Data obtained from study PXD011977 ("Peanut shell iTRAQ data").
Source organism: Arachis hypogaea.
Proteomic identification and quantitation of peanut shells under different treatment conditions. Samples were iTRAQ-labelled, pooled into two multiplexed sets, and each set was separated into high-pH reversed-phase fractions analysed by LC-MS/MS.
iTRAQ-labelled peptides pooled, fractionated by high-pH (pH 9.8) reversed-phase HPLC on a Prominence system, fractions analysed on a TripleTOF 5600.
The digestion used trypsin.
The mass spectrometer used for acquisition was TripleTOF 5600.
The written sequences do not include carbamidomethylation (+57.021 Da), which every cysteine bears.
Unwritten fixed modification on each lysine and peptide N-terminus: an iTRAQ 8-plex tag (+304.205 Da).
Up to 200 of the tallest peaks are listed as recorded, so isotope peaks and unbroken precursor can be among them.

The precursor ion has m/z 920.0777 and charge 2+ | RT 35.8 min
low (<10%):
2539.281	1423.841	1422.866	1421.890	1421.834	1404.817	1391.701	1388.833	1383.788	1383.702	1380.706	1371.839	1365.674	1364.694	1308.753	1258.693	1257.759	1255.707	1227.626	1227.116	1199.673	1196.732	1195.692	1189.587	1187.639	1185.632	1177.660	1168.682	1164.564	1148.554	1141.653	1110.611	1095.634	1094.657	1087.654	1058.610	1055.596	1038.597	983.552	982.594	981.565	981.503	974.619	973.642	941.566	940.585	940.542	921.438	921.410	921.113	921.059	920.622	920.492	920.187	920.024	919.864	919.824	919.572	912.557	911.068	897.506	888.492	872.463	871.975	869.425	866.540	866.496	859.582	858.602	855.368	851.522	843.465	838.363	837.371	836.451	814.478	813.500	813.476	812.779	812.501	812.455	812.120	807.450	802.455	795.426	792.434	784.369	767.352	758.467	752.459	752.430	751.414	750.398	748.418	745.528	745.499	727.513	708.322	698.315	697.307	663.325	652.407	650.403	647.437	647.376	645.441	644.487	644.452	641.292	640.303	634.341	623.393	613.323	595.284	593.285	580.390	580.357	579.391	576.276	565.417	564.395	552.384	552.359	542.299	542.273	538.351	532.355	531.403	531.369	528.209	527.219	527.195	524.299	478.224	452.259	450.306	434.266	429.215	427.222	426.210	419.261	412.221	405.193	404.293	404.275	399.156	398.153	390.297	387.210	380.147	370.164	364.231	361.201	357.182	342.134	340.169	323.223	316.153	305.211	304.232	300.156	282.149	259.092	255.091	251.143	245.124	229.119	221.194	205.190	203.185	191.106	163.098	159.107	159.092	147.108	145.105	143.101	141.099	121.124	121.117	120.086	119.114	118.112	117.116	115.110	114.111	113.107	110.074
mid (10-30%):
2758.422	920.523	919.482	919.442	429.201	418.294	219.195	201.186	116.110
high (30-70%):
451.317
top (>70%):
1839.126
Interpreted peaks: 451.32 = y1; 418.29 = b1; 116.11 = reporter; 115.11 = reporter; 118.11 = reporter; 113.11 = reporter; 114.11 = reporter; 117.12 = reporter; 119.11 = reporter; 1308.75 = y9; 1195.69 = y8; 305.21 = intact tag; 866.54 = y5; 973.64 = b6; 1388.83 = b10; 1087.65 = b7; 121.12 = reporter; 1094.66 = y7; 911.07 = p-H2O++; 981.57 = y6; 727.51 = b4-H2O; 745.50 = b4; 390.30 = a1; 564.40 = y2; 1177.66 = y8-H2O; 858.60 = b5; 1421.83 = y10; 1257.76 = b9-H2O; 647.44 = y3-H2O; 1404.82 = y10-NH3
Assignment: LLLTIDNSTLK
Confidence in the match: 0.99
PTMs: only the fixed ones
Chemical formula: C69[13C]14H147N19[15N]2O24
Precursor mass error: +3.8 ppm
Share of listed intensity explained: 20%
Cleavages seen: 9 of 10
Precursor neutral mass: 1838.141 Da